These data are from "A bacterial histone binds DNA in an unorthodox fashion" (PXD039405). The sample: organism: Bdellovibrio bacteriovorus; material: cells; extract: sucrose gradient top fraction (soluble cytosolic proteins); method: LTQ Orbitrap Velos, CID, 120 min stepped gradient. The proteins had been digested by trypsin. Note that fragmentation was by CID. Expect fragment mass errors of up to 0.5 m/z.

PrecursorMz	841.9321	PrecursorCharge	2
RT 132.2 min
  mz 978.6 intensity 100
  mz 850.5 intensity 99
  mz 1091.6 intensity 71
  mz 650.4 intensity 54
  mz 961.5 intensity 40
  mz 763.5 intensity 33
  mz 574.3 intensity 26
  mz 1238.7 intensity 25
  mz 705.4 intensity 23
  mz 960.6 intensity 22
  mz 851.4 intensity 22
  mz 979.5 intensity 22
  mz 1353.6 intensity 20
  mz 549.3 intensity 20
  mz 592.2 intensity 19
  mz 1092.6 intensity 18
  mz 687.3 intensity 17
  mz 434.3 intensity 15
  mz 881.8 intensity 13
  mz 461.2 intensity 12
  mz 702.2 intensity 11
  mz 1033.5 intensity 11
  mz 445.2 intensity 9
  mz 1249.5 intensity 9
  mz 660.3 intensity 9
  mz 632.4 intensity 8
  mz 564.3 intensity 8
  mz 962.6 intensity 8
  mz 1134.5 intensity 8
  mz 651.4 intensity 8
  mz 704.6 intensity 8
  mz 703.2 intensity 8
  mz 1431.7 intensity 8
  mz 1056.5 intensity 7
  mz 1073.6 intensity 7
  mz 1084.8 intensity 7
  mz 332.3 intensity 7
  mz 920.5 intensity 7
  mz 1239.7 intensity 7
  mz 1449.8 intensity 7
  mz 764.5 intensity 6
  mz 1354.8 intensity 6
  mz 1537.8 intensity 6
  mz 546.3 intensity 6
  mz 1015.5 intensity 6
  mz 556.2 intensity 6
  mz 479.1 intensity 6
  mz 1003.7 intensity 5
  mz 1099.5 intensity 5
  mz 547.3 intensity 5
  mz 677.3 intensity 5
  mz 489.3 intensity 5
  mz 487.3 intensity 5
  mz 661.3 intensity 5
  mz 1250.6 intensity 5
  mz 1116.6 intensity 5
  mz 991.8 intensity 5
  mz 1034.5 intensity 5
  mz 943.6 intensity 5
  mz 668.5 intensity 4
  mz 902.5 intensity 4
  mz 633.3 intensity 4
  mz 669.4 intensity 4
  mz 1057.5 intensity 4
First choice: LSEDFLQSLTDSLSK (confidence 0.99)
Modified residues: none | Formula: C73H119N17O28 | Precursor error: +5.1 ppm | Share of listed intensity explained: 83% | Cleavages seen: 10 of 14 | Protein: Uncharacterized protein (B9G79_17835, A0A1Z3NCY4) | Neutral mass: 1681.850 Da | Residues the ladder does not order: L1-E3, S12-L13, S14-K15
Interpreted peaks: 434.3 -> y4; 445.2 -> b4; 546.3 -> y10 2+; 549.3 -> y5; 564.3 -> a5; 574.3 -> b5-H2O; 592.2 -> b5; 632.4 -> y6-H2O; 650.4 -> y6; 651.4 -> y6 iso1; 687.3 -> b6-H2O; 705.4 -> b6; 763.5 -> y7; 764.5 -> y7 iso1; 850.5 -> y8; 851.4 -> y8 iso1; 902.5 -> b8-H2O; 920.5 -> b8; 960.6 -> y9-H2O; 961.5 -> y9-NH3; 962.6 -> y9-NH3 iso1; 978.6 -> y9; 979.5 -> y9 iso1; 1015.5 -> b9-H2O; 1033.5 -> b9; 1034.5 -> b9 iso1; 1073.6 -> y10-H2O; 1091.6 -> y10; 1092.6 -> y10 iso1; 1116.6 -> b10-H2O; 1134.5 -> b10; 1238.7 -> y11; 1239.7 -> y11 iso1; 1249.5 -> b11; 1250.6 -> b11 iso1; 1353.6 -> y12; 1354.8 -> y12 iso1; 1431.7 -> b13-H2O; 1449.8 -> b13